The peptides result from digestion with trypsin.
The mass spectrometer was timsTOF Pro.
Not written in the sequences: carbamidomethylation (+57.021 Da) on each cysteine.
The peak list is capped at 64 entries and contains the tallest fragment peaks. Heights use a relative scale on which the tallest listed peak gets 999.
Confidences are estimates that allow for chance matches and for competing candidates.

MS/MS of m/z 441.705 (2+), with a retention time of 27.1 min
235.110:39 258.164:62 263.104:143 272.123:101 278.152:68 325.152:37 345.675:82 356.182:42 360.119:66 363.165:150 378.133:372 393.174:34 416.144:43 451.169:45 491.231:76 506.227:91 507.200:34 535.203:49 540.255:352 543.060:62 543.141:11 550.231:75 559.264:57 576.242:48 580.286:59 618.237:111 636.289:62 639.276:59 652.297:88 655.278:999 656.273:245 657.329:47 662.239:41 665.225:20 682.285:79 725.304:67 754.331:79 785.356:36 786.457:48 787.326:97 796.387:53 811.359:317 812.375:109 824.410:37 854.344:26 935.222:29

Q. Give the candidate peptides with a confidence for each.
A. AGVDFDMK
Confidence: 99%

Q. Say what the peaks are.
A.
y5: 655.28
y4: 540.26
y7: 811.36
internal-GVD: 272.12
y6: 754.33
y2: 278.15
b4-H2O: 325.15
y3: 393.17

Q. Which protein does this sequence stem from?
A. DNA polymerase-3 subunit epsilon (SAMN05444388_102568, A0A1M5JK56), residues 110 to 117 (shared; other genes: 1).

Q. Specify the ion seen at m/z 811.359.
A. For m/z 811.359, the assignment is y7: the last 7 residues (GVDFDMK), charge 1+.

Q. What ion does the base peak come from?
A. Ion: y5. m/z: 655.278. Corresponds to the last 5 residues (DFDMK), charge 1+.

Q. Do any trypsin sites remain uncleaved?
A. None were missed.